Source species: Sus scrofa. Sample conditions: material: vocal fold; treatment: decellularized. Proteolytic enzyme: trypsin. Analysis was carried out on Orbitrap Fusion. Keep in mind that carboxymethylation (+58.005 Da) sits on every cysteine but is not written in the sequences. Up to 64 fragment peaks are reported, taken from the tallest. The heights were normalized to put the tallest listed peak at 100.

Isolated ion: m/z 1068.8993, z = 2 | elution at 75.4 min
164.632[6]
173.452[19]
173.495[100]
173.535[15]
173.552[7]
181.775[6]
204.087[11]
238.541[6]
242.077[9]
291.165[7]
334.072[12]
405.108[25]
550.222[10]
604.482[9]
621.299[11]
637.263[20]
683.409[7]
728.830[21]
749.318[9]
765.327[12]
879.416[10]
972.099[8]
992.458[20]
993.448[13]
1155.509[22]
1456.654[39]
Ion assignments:
334.072: b3
405.108: b4
550.222: y5
637.263: y6
728.830: y13++
765.327: y7
992.458: y9
1155.509: y10
1456.654: y13
Proposed peptides:
1. DCGACDPGFYNLQSGQGCK | probable
Calculated mass: 2135.7871 Da
Precursor neutral mass: 2135.784 Da
Residues whose order the peaks leave open: D1-G3, C5-D6, P7-F9, N11-L12, G15-K19